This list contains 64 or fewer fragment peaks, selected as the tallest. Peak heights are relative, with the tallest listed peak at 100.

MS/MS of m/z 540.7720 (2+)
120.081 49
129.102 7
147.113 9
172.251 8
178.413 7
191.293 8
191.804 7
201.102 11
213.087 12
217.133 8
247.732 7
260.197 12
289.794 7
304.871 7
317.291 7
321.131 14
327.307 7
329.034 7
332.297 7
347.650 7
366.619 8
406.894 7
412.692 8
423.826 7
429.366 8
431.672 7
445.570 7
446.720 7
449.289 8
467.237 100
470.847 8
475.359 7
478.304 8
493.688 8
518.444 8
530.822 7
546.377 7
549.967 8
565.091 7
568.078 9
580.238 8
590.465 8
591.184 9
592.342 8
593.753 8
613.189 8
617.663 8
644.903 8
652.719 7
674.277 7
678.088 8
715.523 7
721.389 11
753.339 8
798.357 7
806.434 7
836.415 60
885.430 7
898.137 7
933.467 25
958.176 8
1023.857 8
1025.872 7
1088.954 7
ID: FPDENFALK
How sure: 0.98
Runners-up: -
Elemental formula: C51H73N11O15; Calculated monoisotopic mass: 1079.5288 Da; Error: +0.6 ppm; Explained intensity: 44%; Bonds covered: 7 of 8; Source protein: Peptidyl-prolyl cis-trans isomerase (CHLRE_06g284900v5, A8J282); Protein positions: 139-147; Species: Chlamydomonas reinhardtii; Residues whose order the peaks leave open: F6-A7
Interpreted peaks: imm. F at 120.081, y1-H2O at 129.102, y1 at 147.113, internal PD at 213.087, a2 at 217.133, y2 at 260.197, y8²⁺ at 467.237, y4 at 478.304, y5 at 592.342, internal PDENFA at 674.277, y6 at 721.389, y7 at 836.415, y8 at 933.467

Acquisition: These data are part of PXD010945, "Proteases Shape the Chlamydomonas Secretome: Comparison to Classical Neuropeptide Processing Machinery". Organism: Chlamydomonas reinhardtii. The sample: material: soluble secretome of mating gametes; extract: SDS-PAGE gel slice, tryptic digest. Digestion of the proteins employed trypsin. Instrument = Orbitrap Fusion.